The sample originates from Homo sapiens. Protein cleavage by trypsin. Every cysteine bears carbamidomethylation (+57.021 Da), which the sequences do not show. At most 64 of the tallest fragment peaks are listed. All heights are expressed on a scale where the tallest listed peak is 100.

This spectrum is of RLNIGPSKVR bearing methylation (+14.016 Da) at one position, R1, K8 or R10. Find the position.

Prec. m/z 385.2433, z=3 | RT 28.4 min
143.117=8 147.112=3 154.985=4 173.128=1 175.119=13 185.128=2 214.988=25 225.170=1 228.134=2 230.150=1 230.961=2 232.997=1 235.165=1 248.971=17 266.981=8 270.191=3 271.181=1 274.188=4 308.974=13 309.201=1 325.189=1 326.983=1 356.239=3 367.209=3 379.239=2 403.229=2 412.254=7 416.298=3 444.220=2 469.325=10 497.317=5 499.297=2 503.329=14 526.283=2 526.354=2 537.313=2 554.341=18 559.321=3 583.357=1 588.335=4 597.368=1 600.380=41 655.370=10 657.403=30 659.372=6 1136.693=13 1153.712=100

K8 fits y1 at 175.119 and y2 at 274.188; the alternative, R10, fails to. Fits K8, not R1: b5 at 554.341, y5 at 600.380 and y6 at 657.403. The peptide is RLNIGPSK[+14.0157]VR; the site is K8.

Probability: 90%
Fragment ions:
y1: 175.119
b2: 270.191
y2: 274.188
a3: 356.239
b3-NH3: 367.209
parent-H2O^3: 379.239
y3: 416.298
a4: 469.325
b4: 497.317
y4: 503.329
b5-NH3: 537.313
b5: 554.341
y5-NH3: 583.357
y5: 600.380
y6: 657.403
parent: 1153.712